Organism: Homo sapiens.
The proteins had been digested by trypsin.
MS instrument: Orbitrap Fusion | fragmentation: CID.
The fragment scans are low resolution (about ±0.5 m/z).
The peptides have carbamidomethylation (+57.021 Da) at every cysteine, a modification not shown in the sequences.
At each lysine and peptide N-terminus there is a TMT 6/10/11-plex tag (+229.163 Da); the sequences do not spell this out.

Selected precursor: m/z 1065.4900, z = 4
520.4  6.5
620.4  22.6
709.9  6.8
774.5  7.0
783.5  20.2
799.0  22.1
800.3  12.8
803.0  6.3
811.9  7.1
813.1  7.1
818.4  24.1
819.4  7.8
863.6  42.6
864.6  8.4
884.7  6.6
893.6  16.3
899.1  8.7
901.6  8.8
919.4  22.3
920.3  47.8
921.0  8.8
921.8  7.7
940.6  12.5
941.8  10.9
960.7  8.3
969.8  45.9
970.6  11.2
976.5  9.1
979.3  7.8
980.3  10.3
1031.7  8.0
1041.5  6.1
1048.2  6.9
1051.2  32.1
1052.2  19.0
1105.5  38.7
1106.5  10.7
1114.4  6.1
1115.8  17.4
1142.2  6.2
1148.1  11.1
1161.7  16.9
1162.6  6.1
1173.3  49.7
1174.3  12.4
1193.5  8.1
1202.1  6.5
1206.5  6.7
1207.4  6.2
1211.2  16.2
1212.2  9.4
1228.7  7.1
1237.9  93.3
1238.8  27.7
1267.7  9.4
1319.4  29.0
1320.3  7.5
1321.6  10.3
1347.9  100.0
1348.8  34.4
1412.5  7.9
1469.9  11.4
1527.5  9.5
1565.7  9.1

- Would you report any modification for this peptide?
  No reportable modification.

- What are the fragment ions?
  940.6: y6
520.4: y7^2
799.0: y12^2
863.6: y13^2
920.3: y14^2
969.8: y15^2
1051.2: y16^2
1115.8: y17^2
1173.3: y18^2
1237.9: y19^2
1319.4: y20^2
1347.9: y21^2
899.1: y21^3
1412.5: y22^2
1469.9: y23^2
980.3: y23^3
1527.5: y24^2
1114.4: y27^3
1148.1: y28^3
818.4: b5
919.4: b6
976.5: b7
1105.5: b8
1206.5: b9
1321.6: b10
1565.7: b12
783.5: b12^2
811.9: b13^2
1161.7: b18^2
1211.2: b19^2
1267.7: b20^2
1228.7: y19-H2O^2
1202.1: b19-H2O^2
620.4: b3 or y9^2
819.4: b5 M+1
1106.5: b8 M+1
1207.4: b9 M+1

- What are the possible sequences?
  DCDPTTGETDDEGYEDEYVLEDLEVTVADHIQK (0.99)

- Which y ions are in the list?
  y6, y7, y12, y13, y14, y15, y16, y17, y18, y19, y20, y21, y22, y23, y24, y27 and y28.

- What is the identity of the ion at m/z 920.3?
  That's y14^2 at m/z 920.3, in other words the last 14 residues (LEDLEVTVADHIQK), charge 2+.